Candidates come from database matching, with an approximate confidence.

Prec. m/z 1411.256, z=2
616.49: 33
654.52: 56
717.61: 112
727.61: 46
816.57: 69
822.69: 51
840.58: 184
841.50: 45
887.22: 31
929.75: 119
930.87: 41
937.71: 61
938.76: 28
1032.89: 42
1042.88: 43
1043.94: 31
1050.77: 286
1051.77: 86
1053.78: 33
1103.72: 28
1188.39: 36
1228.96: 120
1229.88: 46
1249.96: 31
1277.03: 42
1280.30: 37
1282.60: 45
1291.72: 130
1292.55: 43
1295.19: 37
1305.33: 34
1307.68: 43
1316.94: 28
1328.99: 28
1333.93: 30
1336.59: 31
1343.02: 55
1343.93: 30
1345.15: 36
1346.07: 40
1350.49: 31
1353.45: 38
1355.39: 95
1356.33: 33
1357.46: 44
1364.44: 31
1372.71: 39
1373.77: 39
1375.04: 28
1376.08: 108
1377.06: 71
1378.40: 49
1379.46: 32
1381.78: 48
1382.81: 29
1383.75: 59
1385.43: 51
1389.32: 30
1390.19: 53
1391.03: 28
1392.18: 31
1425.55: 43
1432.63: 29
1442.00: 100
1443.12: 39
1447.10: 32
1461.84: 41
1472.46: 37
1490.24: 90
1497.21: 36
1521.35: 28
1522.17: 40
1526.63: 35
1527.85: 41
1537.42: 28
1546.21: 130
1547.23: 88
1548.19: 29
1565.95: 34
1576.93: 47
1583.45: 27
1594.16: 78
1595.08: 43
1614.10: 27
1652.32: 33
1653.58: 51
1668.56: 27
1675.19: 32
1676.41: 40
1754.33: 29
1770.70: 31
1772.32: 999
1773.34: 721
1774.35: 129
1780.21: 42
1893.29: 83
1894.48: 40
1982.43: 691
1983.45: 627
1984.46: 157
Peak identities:
y6	616.49
y7 +T	717.61
y8 +V	816.57
y9 +L	929.75
y10 +L	1042.88
y11 +W	1228.96
y12 +F	1376.08
y14 +GL	1546.21
y15 +E	1675.19
y16 +P	1772.32
y18 +PI	1982.43
b7	654.52
b9 +GE	840.58
b10 +P	937.71
b11 +I	1050.77
b13 +PE	1277.03
b14 +G	1333.93
b15 +L	1447.10
b16 +F	1594.16
b17 +W	1780.21
b18 +L	1893.29
b9-H2O	822.69
b11-H2O	1032.89
b9 13C	841.50
y9 13C	930.87
b10 13C	938.76
y10 13C	1043.94
b11 13C	1051.77
y11 13C	1229.88
y12 13C	1377.06
y14 13C	1547.23
b16 13C	1595.08
y16 13C	1773.34
b18 13C	1894.48
y18 13C	1983.45
Best candidate: LPAAVSDGEPIPEGLFWLLVTGEVPSK (prob. 95%)
Mods: none
Elemental formula: C132H205N29O39
Bonds covered: 14 of 26
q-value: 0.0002

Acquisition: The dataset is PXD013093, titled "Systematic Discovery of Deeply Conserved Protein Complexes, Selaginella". Sample from Selaginella moellendorffii. Sample conditions: run type: fraction series; material: green tissue; extract: native protein extract, size exclusion chromatography; fraction: SEC fraction 23. The protease here was trypsin. Data acquired on Orbitrap Fusion Lumos. Fragments were measured at unit resolution, so match them within 0.5 m/z.